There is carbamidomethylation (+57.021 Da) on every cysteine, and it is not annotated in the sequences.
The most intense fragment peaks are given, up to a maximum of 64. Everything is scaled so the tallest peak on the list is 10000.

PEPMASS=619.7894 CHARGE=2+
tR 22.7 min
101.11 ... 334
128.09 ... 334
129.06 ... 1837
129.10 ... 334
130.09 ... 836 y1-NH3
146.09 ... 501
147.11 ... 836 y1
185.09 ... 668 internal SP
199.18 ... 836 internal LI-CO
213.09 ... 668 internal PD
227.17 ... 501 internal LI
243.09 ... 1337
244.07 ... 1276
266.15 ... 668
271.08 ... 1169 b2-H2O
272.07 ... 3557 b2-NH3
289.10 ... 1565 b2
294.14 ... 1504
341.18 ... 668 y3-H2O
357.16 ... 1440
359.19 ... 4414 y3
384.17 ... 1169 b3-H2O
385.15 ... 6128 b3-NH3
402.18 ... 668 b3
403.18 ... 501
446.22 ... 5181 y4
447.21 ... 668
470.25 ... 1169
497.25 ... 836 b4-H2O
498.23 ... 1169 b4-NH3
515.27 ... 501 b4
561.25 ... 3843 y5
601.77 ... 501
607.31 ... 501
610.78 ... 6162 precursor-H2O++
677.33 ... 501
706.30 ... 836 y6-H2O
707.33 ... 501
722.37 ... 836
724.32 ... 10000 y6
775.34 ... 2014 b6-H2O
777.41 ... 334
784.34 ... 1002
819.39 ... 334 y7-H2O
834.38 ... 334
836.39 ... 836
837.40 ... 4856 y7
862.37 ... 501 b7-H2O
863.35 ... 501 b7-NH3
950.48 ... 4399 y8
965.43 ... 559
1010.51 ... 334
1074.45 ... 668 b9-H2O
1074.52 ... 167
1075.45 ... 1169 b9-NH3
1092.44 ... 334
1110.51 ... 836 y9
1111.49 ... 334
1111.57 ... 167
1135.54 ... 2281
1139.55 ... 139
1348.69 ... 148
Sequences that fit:
1) QCLIYDSPDK (99%)
Monoisotopic mass: 1237.5649 Da
Backbone bonds with an ion: 8 of 9
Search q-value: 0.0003
Protein: Oil body-associated protein 1A (LOC101500351, A0A1S2YB75)
Residues: 71-80
Protein's organism: Cicer arietinum
Observed mass: 1237.564 Da

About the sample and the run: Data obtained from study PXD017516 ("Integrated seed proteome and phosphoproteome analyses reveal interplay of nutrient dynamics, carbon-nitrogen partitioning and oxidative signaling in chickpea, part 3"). Taxonomy: Cicer arietinum. The peptides result from digestion with trypsin. Acquisition was done on TripleTOF 6600.